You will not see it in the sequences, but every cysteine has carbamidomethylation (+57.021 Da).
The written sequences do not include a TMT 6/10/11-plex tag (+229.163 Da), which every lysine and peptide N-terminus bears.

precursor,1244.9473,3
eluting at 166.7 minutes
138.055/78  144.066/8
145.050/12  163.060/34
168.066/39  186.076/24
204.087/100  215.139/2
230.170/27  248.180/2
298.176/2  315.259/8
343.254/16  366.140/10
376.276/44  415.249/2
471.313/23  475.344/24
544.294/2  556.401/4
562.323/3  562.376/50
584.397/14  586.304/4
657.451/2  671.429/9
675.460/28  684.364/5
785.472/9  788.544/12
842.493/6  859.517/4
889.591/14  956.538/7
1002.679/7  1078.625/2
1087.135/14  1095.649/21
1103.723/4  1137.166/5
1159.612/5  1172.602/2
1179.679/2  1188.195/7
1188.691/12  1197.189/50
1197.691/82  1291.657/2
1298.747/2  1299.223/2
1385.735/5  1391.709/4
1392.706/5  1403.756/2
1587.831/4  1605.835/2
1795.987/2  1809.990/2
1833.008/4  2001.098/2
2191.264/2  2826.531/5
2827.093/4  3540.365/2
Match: LQLSNGN(+1540.53)MTLTLLSVK with an M+2 precursor
Confidence: very likely
Modifications: an N-glycan of composition HexNAc2Hex7 on N7
Matched intensity: 82%
Bond coverage: 15 of 15
Order not shown by the fragments: none
What each peak is: 376.28 -> y1; 475.34 -> y2; 562.38 -> y3; 675.46 -> y4; 788.54 -> y5; 889.59 -> y6; 1002.68 -> y7; 1103.72 -> y8; 343.25 -> b1; 471.31 -> b2; 584.40 -> b3; 671.43 -> b4; 785.47 -> b5; 842.49 -> b6; 956.54 -> b7; 657.45 -> y4-H2O; 1385.74 -> b11-NH3; 315.26 -> a1; 556.40 -> a3; 138.06 -> ox HexNAc fragment; 144.07 -> ox HexNAc fragment; 168.07 -> ox HexNAc-2H2O; 186.08 -> ox HexNAc-H2O; 204.09 -> ox HexNAc; 366.14 -> ox HexHexNAc; 1095.65 -> Y0++; 1197.19 -> Y1++; 215.14 -> internal TL; 230.17 -> whole tag; 1197.69 -> Y1++ isotope

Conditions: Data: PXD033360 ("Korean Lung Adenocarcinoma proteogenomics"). Sample from Homo sapiens. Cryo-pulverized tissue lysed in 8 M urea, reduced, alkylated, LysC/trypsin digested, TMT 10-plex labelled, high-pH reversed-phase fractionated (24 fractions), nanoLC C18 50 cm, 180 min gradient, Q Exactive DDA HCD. Sample details: material: lung tissue; clinical group: never-smoker lung adenocarcinoma without EGFR or ALK alteration; extract: tryptic peptides, high-pH reversed-phase fraction, global proteome; fraction: 23. Protease: trypsin. How were the spectra acquired? On Q Exactive, using HCD.